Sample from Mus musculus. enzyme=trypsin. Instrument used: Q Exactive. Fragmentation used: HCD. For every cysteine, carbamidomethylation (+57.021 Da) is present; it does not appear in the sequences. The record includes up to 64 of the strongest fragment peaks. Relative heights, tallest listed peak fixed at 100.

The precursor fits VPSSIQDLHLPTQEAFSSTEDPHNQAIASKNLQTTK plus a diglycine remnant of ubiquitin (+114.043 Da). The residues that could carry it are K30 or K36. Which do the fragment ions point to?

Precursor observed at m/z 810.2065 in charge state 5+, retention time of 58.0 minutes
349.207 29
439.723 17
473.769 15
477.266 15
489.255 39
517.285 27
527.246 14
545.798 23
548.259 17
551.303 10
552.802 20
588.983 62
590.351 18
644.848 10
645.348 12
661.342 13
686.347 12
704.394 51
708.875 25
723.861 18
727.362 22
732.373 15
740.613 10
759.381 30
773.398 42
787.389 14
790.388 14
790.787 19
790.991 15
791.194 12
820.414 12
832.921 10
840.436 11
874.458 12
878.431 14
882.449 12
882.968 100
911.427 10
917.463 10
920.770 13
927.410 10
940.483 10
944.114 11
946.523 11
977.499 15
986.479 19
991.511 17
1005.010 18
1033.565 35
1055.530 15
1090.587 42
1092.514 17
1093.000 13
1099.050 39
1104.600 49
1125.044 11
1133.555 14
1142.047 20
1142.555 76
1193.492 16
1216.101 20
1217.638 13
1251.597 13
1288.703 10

VPSSIQDLHLPTQEAFSSTEDPHNQAIASK[+114.0429]NLQTTK, modified at K30. A fit to y3 at 349.207, y4 at 477.266 and y5 at 590.351 is obtained with K30 and not with K36.

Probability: 99%
Ion assignments:
- 349.21: y3
- 473.77: y7++
- 477.27: y4
- 489.26: b9++
- 517.29: y8++
- 527.25: int(PTQEA)
- 545.80: b10++
- 548.26: int(PHNQA)
- 552.80: y9++
- 588.98: y15+++
- 590.35: y5
- 644.85: b12++
- 645.35: b12++ 13C
- 661.34: int(PHNQAI)
- 704.39: y6
- 708.88: b13++
- 727.36: b7
- 773.40: b14++
- 790.39: y35^5
- 840.44: b8
- 874.46: y15-NH3++
- 882.45: b16++
- 882.97: y15++
- 917.46: b17-NH3++
- 940.48: y16++
- 944.11: b26+++
- 946.52: y7
- 977.50: b9
- 986.48: y26+++
- 1005.01: y17++
- 1033.57: y8
- 1055.53: y18++
- 1090.59: b10
- 1099.05: y19++
- 1104.60: y9
- 1133.56: y20-H2O++
- 1142.05: b21++
- 1142.56: y20++
- 1216.10: y21++
- 1288.70: b12